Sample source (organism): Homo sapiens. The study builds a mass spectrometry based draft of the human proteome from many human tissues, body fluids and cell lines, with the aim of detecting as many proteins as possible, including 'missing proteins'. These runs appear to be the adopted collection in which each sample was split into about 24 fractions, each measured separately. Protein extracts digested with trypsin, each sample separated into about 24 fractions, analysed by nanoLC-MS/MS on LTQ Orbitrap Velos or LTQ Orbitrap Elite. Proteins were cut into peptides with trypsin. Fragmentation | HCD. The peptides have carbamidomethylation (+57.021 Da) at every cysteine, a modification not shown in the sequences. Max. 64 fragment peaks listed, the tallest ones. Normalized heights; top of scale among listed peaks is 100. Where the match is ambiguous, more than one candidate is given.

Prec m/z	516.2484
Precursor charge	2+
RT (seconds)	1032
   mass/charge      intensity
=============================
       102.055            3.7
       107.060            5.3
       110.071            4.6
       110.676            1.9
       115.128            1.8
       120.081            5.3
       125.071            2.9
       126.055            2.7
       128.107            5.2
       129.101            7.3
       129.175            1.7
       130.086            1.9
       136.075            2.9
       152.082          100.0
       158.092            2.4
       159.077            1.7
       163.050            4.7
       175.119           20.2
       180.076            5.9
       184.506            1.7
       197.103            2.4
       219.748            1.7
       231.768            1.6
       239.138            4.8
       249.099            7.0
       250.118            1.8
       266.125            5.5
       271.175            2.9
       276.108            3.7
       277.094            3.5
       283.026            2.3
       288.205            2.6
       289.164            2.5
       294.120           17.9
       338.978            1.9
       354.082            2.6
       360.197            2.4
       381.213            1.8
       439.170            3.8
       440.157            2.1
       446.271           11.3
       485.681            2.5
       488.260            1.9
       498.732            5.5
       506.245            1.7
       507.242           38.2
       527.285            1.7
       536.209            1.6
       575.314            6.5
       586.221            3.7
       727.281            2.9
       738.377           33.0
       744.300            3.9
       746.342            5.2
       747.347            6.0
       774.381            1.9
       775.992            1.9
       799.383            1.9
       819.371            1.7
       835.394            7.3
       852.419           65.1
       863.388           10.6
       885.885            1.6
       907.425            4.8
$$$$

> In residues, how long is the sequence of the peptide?
It contains 8 residues.

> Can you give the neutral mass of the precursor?
The m/z less the proton mass (1.00728), all multiplied by 2, is 1030.482 Da.

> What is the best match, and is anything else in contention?
1. (ac)-HNYEGTLR (confidence 0.99)

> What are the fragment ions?
102.055 → immonium E
110.071 → immonium H
136.075 → immonium Y
152.082 → a1
158.092 → y1-NH3
159.077 → int GT
175.119 → y1
180.076 → b1
266.125 → a2
271.175 → y2-NH3
276.108 → b2-H2O
277.094 → b2-NH3
288.205 → y2
294.120 → b2
439.170 → b3-H2O
440.157 → b3-NH3
446.271 → y4
507.242 → precursor-H2O²⁺
575.314 → y5
586.221 → b4
738.377 → y6
744.300 → b6
835.394 → y7-NH3
852.419 → y7

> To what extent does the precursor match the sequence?
The m/z should be 516.2489 in theory, so the error is -0.9 ppm.

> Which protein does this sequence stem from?
Ubiquitin carboxyl-terminal hydrolase 7 (USP7, Q93009), residues 855 to 862.